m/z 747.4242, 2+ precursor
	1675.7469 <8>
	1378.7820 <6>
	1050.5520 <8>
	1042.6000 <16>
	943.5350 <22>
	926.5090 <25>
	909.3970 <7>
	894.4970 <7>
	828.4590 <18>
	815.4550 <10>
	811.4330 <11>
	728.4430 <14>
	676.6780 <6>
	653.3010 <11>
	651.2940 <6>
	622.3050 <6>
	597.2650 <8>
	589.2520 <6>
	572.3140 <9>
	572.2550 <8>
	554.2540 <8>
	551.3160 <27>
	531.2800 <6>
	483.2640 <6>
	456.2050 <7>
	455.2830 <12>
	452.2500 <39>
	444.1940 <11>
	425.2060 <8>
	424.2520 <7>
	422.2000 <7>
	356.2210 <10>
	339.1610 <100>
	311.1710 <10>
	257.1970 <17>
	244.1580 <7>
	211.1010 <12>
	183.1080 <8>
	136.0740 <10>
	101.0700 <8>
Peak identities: 244.16 (y(2)), 728.44 (y(7)), 815.46 (y(8)), 943.54 (y(9)), 1042.60 (y(10)), 211.10 (b(2)), 339.16 (b(3)), 452.25 (b(4)), 551.32 (b(5)), 894.50 (b(9)), 1378.78 (b(13)), 926.51 (y(9)-NH3), 183.11 (a(2)), 311.17 (a(3)), 424.25 (a(4)), 257.20 (internal KK), 101.07 (immonium Q)
Suggested sequence: (pyro)-QVQLVQSGAEVKKP
Confidence: 99%
Mods: cyclisation to pyroglutamate on the N-terminus
Elemental formula: C66H112N18O21
Theoretical neutral mass: 1492.8249 Da
Backbone bonds with an ion: 9 of 13
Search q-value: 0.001
Measured neutral mass: 1492.834 Da

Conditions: Organism: Homo sapiens. Sample details: run type: fraction series; strain: IHW09013; material: HLA-homozygous B lymphoblastoid cells; medium: RPMI with 15% fetal bovine serum and sodium pyruvate; extract: HLA-DQ-bound peptides (SPVL3 antibody affinity eluate); fraction: RP-HPLC fraction 19. These peptides were analyzed without prior protease digestion. Acquisition was done on TripleTOF 5600.